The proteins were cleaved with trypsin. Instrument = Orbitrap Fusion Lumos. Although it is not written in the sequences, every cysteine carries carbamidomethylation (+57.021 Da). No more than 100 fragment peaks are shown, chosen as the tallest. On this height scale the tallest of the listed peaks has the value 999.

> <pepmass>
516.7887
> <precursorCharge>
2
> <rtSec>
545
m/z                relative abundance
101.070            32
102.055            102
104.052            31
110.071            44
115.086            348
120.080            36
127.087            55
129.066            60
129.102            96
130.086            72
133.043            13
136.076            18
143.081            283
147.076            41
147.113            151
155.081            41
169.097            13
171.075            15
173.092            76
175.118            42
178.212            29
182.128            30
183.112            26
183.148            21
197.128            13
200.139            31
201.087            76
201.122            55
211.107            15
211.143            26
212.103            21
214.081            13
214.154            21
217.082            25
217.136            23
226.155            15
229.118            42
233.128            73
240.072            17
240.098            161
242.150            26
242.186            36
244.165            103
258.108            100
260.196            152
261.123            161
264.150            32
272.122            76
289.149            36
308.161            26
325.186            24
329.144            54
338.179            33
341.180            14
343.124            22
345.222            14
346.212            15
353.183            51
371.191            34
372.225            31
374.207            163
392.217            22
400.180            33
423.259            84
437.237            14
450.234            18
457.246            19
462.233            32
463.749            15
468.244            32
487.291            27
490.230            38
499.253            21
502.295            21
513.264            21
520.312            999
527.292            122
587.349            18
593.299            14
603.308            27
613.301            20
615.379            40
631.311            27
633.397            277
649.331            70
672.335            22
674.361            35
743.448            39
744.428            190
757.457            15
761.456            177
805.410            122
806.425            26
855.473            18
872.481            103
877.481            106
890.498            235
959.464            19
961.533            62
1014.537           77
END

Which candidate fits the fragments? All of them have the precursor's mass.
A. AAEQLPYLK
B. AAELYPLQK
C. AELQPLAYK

(A)

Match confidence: high
Matched peaks:
101.070: imm. Q
102.055: imm. E
115.086: a2
129.102: y1-H2O
130.086: y1-NH3
136.076: imm. Y
143.081: b2
147.113: y1
173.092: int. AE-CO
183.148: int. LP-CO
201.087: int. AE
211.143: int. LP
214.154: int. QL-CO
233.128: int. PY-CO
240.098: int. EQ-H2O
242.150: int. QL
242.186: y2-H2O
258.108: int. EQ
260.196: y2
261.123: int. PY
272.122: b3
329.144: int. AEQ
353.183: int. EQL-H2O
371.191: int. EQL
374.207: int. LPY
400.180: b4
423.259: y3
437.237: y7-NH3 2+
468.244: int. EQLP
487.291: int. LPYL
513.264: b5
520.312: y4
633.397: y5
744.428: y6-NH3
761.456: y6
872.481: y7-H2O
890.498: y7
961.533: y8